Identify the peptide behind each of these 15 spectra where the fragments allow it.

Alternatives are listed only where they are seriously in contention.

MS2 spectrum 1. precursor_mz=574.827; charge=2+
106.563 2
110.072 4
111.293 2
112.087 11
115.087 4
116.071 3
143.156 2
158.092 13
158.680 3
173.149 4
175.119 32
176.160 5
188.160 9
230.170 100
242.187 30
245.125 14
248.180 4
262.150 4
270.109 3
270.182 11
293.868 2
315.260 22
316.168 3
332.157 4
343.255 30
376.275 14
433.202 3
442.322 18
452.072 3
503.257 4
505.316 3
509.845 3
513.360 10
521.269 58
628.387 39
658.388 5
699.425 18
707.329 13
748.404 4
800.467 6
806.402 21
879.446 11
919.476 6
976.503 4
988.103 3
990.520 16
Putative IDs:
- [+229.1629]-IVADATSSR (99%)
PTMs: a TMT 6/10/11-plex tag on the N-terminus; Species: Homo sapiens; Neutral mass: 1147.639 Da; Peptide ends: one end was not made by the enzyme
Fragment annotation: 112.087 -> imm. R-NH3, 158.092 -> y_1-NH3, 175.119 -> y_1, 230.170 -> whole tag, 245.125 -> y_2-NH3, 262.150 -> y_2, 315.260 -> a_1, 332.157 -> y_3-NH3, 343.255 -> b_1, 433.202 -> y_4-NH3, 442.322 -> b_2, 503.257 -> y_5-H2O, 513.360 -> b_3, 521.269 -> y_5, 628.387 -> b_4, 699.425 -> b_5, 707.329 -> y_7, 800.467 -> b_6, 806.402 -> y_8

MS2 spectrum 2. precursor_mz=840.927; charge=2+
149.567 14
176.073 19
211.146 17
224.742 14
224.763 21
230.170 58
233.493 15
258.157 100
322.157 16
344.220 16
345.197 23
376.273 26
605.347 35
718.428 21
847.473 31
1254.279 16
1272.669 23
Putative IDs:
- [+229.1629]-DFLLEAQPTDM[+15.9949]R (90%)
PTMs: a TMT 6/10/11-plex tag on the N-terminus and oxidation on M11; Species: Homo sapiens; Neutral mass: 1679.839 Da
Fragment annotation: 230.170 -> whole tag, 258.157 -> y_2-CH4SO, 322.157 -> y_2, 345.197 -> b_1, 605.347 -> b_3, 718.428 -> b_4, 847.473 -> b_5

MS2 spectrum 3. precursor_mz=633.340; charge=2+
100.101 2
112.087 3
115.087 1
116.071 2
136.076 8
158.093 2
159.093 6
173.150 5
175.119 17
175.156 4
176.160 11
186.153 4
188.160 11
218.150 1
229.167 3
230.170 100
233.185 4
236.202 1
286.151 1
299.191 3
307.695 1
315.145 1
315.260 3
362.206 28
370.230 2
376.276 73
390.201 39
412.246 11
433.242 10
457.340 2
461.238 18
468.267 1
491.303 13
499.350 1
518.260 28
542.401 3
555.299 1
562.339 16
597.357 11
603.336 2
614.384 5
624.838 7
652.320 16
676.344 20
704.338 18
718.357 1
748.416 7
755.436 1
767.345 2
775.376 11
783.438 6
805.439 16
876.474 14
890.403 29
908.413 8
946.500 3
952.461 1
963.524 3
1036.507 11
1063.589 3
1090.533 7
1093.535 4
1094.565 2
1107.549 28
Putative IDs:
- [+229.1629]-C[+57.0215]AGWADK[+229.1629] (99%)
PTMs: a TMT 6/10/11-plex tag on the N-terminus, carbamidomethylation on C1 and a TMT 6/10/11-plex tag on K7; Species: Homo sapiens; Neutral mass: 1264.665 Da; Peptide ends: one end was not made by the enzyme
Fragment annotation: 159.093 -> imm. W, 230.170 -> whole tag, 315.145 -> internal-AGW, 362.206 -> a_1, 376.276 -> y_1, 390.201 -> b_1, 433.242 -> a_2, 461.238 -> b_2, 491.303 -> y_2, 518.260 -> b_3, 562.339 -> y_3, 676.344 -> a_4, 704.338 -> b_4, 748.416 -> y_4, 775.376 -> b_5, 805.439 -> y_5, 876.474 -> y_6, 890.403 -> b_6

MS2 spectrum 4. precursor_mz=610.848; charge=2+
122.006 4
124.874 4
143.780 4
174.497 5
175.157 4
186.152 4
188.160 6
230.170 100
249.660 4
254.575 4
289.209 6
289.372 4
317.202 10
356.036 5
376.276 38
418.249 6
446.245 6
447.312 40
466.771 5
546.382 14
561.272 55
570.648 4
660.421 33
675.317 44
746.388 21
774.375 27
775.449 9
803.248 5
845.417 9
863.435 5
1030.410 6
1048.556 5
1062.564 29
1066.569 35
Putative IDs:
- [+229.1629]-SEDNVAK[+229.1629] (99%)
PTMs: a TMT 6/10/11-plex tag on the N-terminus and a TMT 6/10/11-plex tag on K7; Species: Homo sapiens; Neutral mass: 1219.681 Da; Peptide ends: one end was not made by the enzyme
Fragment annotation: 230.170 -> whole tag, 289.209 -> a_1, 317.202 -> b_1, 376.276 -> y_1, 418.249 -> a_2, 446.245 -> b_2, 447.312 -> y_2, 546.382 -> y_3, 561.272 -> b_3, 660.421 -> y_4, 675.317 -> b_4, 746.388 -> a_5, 774.375 -> b_5, 775.449 -> y_5, 845.417 -> b_6

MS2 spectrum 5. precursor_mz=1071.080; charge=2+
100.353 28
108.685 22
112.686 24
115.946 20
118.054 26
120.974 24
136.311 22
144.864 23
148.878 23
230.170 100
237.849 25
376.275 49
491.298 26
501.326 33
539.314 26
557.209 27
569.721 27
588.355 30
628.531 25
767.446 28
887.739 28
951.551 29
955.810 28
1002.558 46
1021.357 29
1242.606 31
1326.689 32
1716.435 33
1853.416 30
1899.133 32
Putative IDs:
- [+229.1629]-TGLSLWDTSPSYIDK[+229.1629] (99%)
PTMs: a TMT 6/10/11-plex tag on the N-terminus and a TMT 6/10/11-plex tag on K15; Species: Homo sapiens; Neutral mass: 2140.145 Da
Fragment annotation: 230.170 -> whole tag, 376.275 -> y_1, 491.298 -> y_2, 501.326 -> b_3, 588.355 -> b_4, 767.446 -> y_4, 951.551 -> y_6, 1002.558 -> b_7

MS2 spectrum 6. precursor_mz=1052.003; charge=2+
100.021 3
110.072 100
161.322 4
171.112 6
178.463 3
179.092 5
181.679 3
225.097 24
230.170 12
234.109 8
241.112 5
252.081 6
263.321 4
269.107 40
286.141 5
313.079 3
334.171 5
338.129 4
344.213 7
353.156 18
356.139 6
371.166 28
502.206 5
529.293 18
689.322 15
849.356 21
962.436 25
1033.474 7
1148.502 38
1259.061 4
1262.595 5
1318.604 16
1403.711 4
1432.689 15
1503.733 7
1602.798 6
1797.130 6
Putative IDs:
- [+229.1629]-NGQC[+57.0215]C[+57.0215]IADLGLAVMHSQ (99%)
PTMs: a TMT 6/10/11-plex tag on the N-terminus, carbamidomethylation on C4 and carbamidomethylation on C5; Species: Homo sapiens; Neutral mass: 2101.991 Da; Peptide ends: one end was not made by the enzyme
Fragment annotation: 110.072 -> imm. H, 171.112 -> internal-LG, 225.097 -> internal-HS, 230.170 -> whole tag, 234.109 -> y_2, 241.112 -> internal-MH-CO, 269.107 -> internal-MH, 286.141 -> internal-DLG, 338.129 -> internal-MHS-H2O, 344.213 -> b_1, 353.156 -> y_3-H2O, 356.139 -> internal-MHS, 371.166 -> y_3, 502.206 -> y_4, 529.293 -> b_3, 689.322 -> b_4, 849.356 -> b_5, 962.436 -> b_6, 1033.474 -> b_7, 1148.502 -> b_8, 1318.604 -> b_10

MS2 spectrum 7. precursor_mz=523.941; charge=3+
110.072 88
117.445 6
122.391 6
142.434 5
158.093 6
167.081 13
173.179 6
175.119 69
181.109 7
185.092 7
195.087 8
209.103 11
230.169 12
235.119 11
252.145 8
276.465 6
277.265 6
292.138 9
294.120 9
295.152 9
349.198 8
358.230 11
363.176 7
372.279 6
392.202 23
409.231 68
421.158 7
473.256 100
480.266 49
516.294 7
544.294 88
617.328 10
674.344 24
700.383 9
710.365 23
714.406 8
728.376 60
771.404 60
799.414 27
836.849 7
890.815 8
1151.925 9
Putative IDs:
- [+229.1629]-QDAPSAPGHAPHR (99%)
PTMs: a TMT 6/10/11-plex tag on the N-terminus; Species: Homo sapiens; Neutral mass: 1568.801 Da; Peptide ends: one end was not made by the enzyme
Fragment annotation: 110.072 -> imm. H, 158.093 -> y_1-NH3, 167.081 -> internal-PS-H2O, 175.119 -> y_1, 181.109 -> internal-HA-CO, 185.092 -> internal-PS, 195.087 -> internal-GH, 209.103 -> internal-HA, 230.169 -> whole tag, 235.119 -> internal-PH, 295.152 -> y_2-NH3, 358.230 -> b_1, 363.176 -> internal-APGH, 392.202 -> y_3-NH3, 409.231 -> y_3, 473.256 -> b_2, 480.266 -> y_4, 516.294 -> a_3, 544.294 -> b_3, 617.328 -> y_5, 674.344 -> y_6, 700.383 -> a_5, 710.365 -> b_5-H2O, 728.376 -> b_5, 771.404 -> y_7, 799.414 -> b_6

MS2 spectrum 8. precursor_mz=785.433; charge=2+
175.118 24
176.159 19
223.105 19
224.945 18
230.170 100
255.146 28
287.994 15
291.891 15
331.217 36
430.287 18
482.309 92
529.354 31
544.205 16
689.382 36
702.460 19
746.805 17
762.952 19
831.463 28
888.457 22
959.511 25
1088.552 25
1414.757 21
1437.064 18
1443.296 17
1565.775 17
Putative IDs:
- [+229.1629]-TVVC[+57.0215]AAGAEPLPR (99%)
PTMs: a TMT 6/10/11-plex tag on the N-terminus and carbamidomethylation on C4; Species: Homo sapiens; Neutral mass: 1568.851 Da; Peptide ends: one end was not made by the enzyme
Fragment annotation: 175.118 -> y_1, 230.170 -> whole tag, 255.146 -> y_2-NH3, 331.217 -> b_1, 430.287 -> b_2, 482.309 -> y_4, 529.354 -> b_3, 689.382 -> b_4, 831.463 -> b_6, 959.511 -> b_8, 1088.552 -> b_9

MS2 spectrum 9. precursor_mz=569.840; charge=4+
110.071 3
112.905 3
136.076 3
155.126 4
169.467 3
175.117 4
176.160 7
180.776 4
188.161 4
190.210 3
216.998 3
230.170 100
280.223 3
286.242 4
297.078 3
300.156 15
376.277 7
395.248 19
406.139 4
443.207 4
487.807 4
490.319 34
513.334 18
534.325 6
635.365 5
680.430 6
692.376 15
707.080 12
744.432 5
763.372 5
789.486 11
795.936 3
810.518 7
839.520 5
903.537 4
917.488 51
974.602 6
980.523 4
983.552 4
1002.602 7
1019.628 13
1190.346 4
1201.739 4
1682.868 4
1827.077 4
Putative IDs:
- [+229.1629]-K[+229.1629]SDGGVK[+229.1629]PQSN[+0.9840]NK[+229.1629] (95%)
PTMs: a TMT 6/10/11-plex tag on the N-terminus, a TMT 6/10/11-plex tag on K1, a TMT 6/10/11-plex tag on K7, deamidation on N11 and a TMT 6/10/11-plex tag on K13; Species: Homo sapiens; Neutral mass: 2275.331 Da
Fragment annotation: 230.170 -> whole tag, 376.277 -> y_1, 395.248 -> b_3^2+, 490.319 -> y_2, 680.430 -> b_7^2+, 692.376 -> y_4, 744.432 -> y_10^2+, 789.486 -> b_3, 903.537 -> b_5, 917.488 -> y_6, 974.602 -> a_6, 1002.602 -> b_6

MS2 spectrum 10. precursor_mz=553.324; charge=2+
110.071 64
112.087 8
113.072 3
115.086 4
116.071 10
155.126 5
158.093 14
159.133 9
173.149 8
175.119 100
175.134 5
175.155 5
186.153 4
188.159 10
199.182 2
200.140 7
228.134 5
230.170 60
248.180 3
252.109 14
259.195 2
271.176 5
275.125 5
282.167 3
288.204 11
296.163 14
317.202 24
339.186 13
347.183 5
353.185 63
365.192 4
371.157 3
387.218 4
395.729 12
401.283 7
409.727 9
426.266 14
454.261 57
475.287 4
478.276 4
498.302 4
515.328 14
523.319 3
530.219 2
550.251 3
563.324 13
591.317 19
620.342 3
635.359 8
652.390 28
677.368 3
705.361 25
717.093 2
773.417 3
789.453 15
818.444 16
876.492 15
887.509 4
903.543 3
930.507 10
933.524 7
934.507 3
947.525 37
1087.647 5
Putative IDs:
- [+229.1629]-SHHNIIR (99%)
PTMs: a TMT 6/10/11-plex tag on the N-terminus; Species: Homo sapiens; Neutral mass: 1104.633 Da; Peptide ends: one end was not made by the enzyme
Fragment annotation: 110.071 -> imm. H, 112.087 -> imm. R-NH3, 158.093 -> y_1-NH3, 175.119 -> y_1, 200.140 -> internal-NI-CO, 228.134 -> internal-NI, 230.170 -> whole tag, 252.109 -> internal-HN, 271.176 -> y_2-NH3, 275.125 -> internal-HH, 288.204 -> y_2, 317.202 -> b_1, 353.185 -> b_4^2+, 365.192 -> internal-HNI, 401.283 -> y_3, 409.727 -> b_5^2+, 426.266 -> a_2, 454.261 -> b_2, 478.276 -> internal-HNII, 498.302 -> y_4-NH3, 515.328 -> y_4, 563.324 -> a_3, 591.317 -> b_3, 635.359 -> y_5-NH3, 652.390 -> y_5, 677.368 -> a_4, 705.361 -> b_4, 789.453 -> y_6, 818.444 -> b_5

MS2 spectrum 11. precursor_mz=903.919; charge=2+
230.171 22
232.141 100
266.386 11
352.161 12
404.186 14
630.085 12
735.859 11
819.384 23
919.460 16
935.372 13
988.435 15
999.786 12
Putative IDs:
- [+229.1629]-SC[+57.0215]NIDVVC[+57.0215]PEGDGR (60%)
- other (40%)
Neutral mass: 1805.823 Da
Fragment annotation: 230.171 -> whole tag, 232.141 -> y_2, 404.186 -> y_4, 819.384 -> b_5, 988.435 -> y_9

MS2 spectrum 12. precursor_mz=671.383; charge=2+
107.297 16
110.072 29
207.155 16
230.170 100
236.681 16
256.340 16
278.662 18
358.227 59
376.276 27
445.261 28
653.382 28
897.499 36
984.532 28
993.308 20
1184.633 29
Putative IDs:
- [+229.1629]-QSPFGGYK[+229.1629] (99%)
PTMs: a TMT 6/10/11-plex tag on the N-terminus and a TMT 6/10/11-plex tag on K8; Species: Homo sapiens; Neutral mass: 1340.751 Da; Peptide ends: one end was not made by the enzyme
Fragment annotation: 230.170 -> whole tag, 358.227 -> b_1, 376.276 -> y_1, 445.261 -> b_2, 653.382 -> y_4, 897.499 -> y_6, 984.532 -> y_7

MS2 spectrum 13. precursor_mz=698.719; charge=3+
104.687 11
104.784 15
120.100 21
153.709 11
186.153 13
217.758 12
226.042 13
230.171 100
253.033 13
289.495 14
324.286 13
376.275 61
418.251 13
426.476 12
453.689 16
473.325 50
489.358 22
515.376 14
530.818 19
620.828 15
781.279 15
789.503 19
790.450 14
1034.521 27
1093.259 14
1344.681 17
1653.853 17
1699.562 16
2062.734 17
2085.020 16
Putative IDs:
- [+229.1629]-TSSLTAEDDRGGSVIK[+229.1629] (90%)
PTMs: a TMT 6/10/11-plex tag on the N-terminus and a TMT 6/10/11-plex tag on K16; Species: Homo sapiens; Neutral mass: 2093.135 Da; Peptide ends: one end was not made by the enzyme
Fragment annotation: 230.171 -> whole tag, 376.275 -> y_1, 418.251 -> b_2, 489.358 -> y_2, 530.818 -> y_8^2+, 789.503 -> y_6, 790.450 -> b_6, 1034.521 -> b_8

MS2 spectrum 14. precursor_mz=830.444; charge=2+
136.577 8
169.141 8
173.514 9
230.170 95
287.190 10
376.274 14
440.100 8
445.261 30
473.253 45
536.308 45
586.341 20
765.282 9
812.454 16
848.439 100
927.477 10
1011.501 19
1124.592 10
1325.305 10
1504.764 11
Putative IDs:
- [+229.1629]-GGELFDYIC[+57.0215]K[+229.1629] (99%)
PTMs: a TMT 6/10/11-plex tag on the N-terminus, carbamidomethylation on C9 and a TMT 6/10/11-plex tag on K10; Neutral mass: 1658.873 Da; Peptide ends: one end was not made by the enzyme
Fragment annotation: 230.170 -> whole tag, 287.190 -> b_1, 376.274 -> y_1, 445.261 -> a_3, 473.253 -> b_3, 536.308 -> y_2, 586.341 -> b_4, 812.454 -> y_4, 848.439 -> b_6, 927.477 -> y_5, 1011.501 -> b_7, 1124.592 -> b_8

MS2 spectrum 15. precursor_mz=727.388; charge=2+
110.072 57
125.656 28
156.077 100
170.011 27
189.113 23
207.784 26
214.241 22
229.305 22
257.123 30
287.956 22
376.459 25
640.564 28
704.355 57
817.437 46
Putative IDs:
- [+229.1629]-C[+57.0215]QSVLPVPSTH (80%)
- other (20%)
Neutral mass: 1452.761 Da
Fragment annotation: 110.072 -> imm. H, 156.077 -> y_1, 257.123 -> y_2, 704.355 -> b_4, 817.437 -> b_5

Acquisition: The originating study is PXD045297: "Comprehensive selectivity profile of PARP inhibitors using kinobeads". The origin of the sample is Homo sapiens. The protease here was trypsin.